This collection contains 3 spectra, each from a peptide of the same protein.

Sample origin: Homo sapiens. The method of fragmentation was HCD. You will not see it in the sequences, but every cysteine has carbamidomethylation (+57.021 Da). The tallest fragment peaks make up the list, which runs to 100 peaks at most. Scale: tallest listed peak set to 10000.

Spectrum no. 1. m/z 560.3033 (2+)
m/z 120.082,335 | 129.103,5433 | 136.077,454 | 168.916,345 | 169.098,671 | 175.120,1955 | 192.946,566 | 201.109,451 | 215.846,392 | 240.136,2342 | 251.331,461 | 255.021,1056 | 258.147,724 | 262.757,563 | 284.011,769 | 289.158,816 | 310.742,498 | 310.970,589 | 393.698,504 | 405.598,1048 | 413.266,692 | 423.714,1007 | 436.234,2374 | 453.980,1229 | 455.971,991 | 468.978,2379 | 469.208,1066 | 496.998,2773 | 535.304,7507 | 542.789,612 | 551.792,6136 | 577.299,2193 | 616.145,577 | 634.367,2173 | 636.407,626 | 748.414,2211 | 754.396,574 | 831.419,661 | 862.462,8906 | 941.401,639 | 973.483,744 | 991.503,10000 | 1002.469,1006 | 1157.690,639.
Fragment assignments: 175.120 = y1, 436.234 = y3, 535.304 = y4, 634.367 = y5, 748.414 = y6, 862.462 = y7, 991.503 = y8, 258.147 = b2, 973.483 = y8-18, 240.136 = b2-18, 469.208 = b4-17, 551.792 = parent-17^2+, 120.082 = imm. F
Match: KENNVVFNR
Reliability: near certain

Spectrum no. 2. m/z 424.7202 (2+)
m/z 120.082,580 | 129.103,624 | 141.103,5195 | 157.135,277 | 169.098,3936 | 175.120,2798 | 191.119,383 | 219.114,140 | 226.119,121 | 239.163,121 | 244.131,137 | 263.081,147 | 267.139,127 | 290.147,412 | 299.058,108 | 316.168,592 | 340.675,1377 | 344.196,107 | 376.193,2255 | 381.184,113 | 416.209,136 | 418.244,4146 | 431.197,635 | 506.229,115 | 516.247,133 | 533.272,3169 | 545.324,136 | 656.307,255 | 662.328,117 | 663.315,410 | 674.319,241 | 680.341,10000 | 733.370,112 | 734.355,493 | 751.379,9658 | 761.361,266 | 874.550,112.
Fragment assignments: 175.120 = y1, 290.147 = y2, 418.244 = y3, 533.272 = y4, 267.139 = y4^2+, 680.341 = y5, 340.675 = y5^2+, 751.379 = y6, 376.193 = y6^2+, 169.098 = b2, 316.168 = b3, 431.197 = b4, 674.319 = b6, 516.247 = y4-17, 662.328 = y5-18, 663.315 = y5-17, 733.370 = y6-18, 734.355 = y6-17, 656.307 = b6-18, 141.103 = a2, 416.209 = parent-17^2+, 191.119 = int. AF-28, 219.114 = int. AF, 244.131 = int. DK, 506.229 = int. FDKD, 120.082 = imm. F
Match: PAFDKDR
Reliability: near certain

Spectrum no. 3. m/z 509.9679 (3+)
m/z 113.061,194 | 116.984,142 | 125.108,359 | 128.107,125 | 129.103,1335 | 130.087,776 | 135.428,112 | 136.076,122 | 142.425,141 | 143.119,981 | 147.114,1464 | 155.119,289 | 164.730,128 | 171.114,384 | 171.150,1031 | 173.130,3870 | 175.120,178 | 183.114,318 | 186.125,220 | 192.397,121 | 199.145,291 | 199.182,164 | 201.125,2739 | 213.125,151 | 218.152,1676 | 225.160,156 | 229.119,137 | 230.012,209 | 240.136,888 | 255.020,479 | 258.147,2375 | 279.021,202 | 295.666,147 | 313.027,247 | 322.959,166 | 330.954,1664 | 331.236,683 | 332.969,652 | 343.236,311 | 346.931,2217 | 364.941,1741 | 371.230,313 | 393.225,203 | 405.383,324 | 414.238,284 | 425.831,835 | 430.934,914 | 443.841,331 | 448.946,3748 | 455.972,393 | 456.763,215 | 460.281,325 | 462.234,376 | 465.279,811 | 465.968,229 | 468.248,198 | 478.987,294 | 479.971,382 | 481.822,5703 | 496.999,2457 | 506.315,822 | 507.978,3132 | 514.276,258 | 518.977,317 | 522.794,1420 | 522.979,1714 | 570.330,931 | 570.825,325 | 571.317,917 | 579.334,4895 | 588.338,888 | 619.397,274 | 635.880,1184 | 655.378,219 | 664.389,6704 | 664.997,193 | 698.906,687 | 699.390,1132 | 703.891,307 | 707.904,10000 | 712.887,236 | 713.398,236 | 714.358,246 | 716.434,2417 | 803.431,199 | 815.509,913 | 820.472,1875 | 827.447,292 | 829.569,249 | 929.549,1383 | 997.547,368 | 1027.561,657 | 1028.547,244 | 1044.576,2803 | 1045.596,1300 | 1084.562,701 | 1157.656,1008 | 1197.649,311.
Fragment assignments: 147.114 = y1, 218.152 = y2, 331.236 = y3, 460.281 = y4, 588.338 = y5, 716.434 = y6, 815.509 = y7, 929.549 = y8, 465.279 = y8^2+, 1044.576 = y9, 522.794 = y9^2+, 1157.656 = y10, 579.334 = y10^2+, 635.880 = y11^2+, 664.389 = y12^2+, 707.904 = y13^2+, 201.125 = b2, 258.147 = b3, 371.230 = b4, 1197.649 = b11, 129.103 = y1-18, 130.087 = y1-17, 570.330 = y5-18, 571.317 = y5-17, 456.763 = y8-17^2+, 1027.561 = y9-17, 514.276 = y9-17^2+, 570.825 = y10-17^2+, 655.378 = y12-18^2+, 698.906 = y13-18^2+, 699.390 = y13-17^2+, 183.114 = b2-18, 240.136 = b3-18, 173.130 = a2, 343.236 = a4, 143.119 = int. GL-28, 171.114 = int. GL, 229.119 = int. LD
Match: LSGLLDNVKQELAK
Reliability: near certain

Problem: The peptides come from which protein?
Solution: Mitochondrial import inner membrane translocase subunit TIM44 (TIMM44, O43615).

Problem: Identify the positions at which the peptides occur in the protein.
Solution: LSGLLDNVKQELAK (60-73), KENNVVFNR (249-257), PAFDKDR (308-314).

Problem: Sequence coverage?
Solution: A total of 30 of 452 residues (7%).